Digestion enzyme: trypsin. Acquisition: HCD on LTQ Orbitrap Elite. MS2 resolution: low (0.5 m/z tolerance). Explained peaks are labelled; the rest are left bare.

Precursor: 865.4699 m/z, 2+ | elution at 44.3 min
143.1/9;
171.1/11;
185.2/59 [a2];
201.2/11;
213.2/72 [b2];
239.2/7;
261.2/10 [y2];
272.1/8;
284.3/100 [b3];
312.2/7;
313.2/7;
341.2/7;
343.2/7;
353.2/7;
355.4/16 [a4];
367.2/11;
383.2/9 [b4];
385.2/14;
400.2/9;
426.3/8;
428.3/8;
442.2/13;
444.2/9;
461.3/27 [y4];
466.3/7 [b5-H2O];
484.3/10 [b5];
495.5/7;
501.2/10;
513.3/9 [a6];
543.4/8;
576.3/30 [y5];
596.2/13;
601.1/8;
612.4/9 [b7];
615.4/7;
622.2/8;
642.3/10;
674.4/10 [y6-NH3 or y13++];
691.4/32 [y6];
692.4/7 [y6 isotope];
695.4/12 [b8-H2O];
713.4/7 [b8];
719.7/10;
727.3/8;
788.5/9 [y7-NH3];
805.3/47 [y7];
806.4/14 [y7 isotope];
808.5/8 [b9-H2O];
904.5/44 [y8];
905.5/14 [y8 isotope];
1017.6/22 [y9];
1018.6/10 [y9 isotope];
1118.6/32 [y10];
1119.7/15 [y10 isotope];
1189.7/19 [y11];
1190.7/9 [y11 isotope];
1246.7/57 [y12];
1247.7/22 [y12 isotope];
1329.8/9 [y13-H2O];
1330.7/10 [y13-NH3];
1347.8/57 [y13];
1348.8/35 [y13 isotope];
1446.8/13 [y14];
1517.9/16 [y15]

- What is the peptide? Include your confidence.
  VIAVTGATLVNDDSLNK [confident]

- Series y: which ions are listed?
  y2, y4, y5, y6, y7, y8, y9, y10, y11, y12, y13, y14 and y15.

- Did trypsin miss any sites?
  Missed sites: 0.

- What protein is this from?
  SLH domain-containing protein (Ccel_3398, B8I1Q1, Ruminiclostridium cellulolyticum), residues 587 to 603.